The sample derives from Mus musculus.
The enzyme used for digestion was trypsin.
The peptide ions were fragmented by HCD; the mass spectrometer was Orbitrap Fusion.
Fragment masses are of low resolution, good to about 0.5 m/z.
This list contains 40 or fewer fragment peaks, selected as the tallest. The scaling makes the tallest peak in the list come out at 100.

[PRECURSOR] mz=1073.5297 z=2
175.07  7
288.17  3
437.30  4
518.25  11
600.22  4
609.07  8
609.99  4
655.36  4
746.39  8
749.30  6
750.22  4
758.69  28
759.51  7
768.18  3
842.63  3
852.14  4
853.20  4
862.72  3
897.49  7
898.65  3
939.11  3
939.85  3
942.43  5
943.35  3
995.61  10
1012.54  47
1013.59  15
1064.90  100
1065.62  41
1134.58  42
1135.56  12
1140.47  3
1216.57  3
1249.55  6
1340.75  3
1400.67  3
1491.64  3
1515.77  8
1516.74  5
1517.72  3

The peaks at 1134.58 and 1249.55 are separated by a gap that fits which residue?
Observed 114.97, residue mass 115.03, matched to aspartate (D).

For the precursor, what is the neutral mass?
Mass (neutral) 2145.045 Da, computed as (m/z − 1.00728) × 2.

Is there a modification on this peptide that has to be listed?
None to report.

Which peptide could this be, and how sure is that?
RLQQELEDKMEVEQQSR (99%)

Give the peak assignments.
175.07 y1 +R
518.25 y4 +QQS
746.39 y6 +VE
1134.58 y9 +KME
1249.55 y10 +D
1491.64 y12 +LE
939.11 y15²⁺ +QQE
995.61 y16²⁺ +L
655.36 b5
897.49 b7 +LE
1012.54 b8 +D
1140.47 b9 +K
1400.67 b11 +ME
1064.90 precursor-H2O²⁺
898.65 b7 iso1
1013.59 b8 iso1
1135.56 y9 iso1